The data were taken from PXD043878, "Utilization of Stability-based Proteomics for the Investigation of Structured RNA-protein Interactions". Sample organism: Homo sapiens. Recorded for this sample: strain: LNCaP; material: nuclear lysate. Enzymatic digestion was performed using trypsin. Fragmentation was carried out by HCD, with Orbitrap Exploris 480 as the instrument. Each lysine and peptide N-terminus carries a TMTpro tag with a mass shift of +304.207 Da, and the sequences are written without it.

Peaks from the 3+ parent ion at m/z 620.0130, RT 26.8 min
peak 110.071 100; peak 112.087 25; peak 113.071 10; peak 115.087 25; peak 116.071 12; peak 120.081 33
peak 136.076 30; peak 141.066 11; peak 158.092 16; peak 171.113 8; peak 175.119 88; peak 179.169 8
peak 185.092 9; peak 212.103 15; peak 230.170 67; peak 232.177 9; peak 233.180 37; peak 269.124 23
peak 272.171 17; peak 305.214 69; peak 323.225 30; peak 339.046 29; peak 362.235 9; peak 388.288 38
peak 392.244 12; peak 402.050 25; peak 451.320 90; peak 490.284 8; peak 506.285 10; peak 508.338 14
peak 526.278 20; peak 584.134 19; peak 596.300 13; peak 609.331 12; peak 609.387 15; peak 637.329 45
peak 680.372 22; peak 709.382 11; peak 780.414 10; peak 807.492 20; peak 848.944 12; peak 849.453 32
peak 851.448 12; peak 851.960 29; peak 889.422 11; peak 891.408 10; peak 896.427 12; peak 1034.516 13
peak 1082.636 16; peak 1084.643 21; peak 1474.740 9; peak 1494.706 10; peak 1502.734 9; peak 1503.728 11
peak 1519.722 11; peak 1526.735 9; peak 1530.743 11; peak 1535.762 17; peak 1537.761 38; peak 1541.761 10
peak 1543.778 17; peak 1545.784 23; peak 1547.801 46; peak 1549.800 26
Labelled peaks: 112.087 = immonium R-NH3, 305.214 = tag ion, 392.244 = b1, 451.320 = y1, 508.338 = y2, 526.278 = b7++, 596.300 = b3, 609.387 = y3, 709.382 = b4, 780.414 = b5, 807.492 = y5, 1034.516 = b7-NH3
Ranking:
1) SCTLARDPTTGK, 0.90
Theoretical neutral mass: 1857.0275 Da | Precursor mass error: -5.6 ppm | Cleavages seen: 8 of 11 | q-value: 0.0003 | Protein: Poly(U)-binding-splicing factor PUF60 (PUF60, Q9UHX1) | Residues the ladder does not order: C2-T3, R6-D7, P8-T9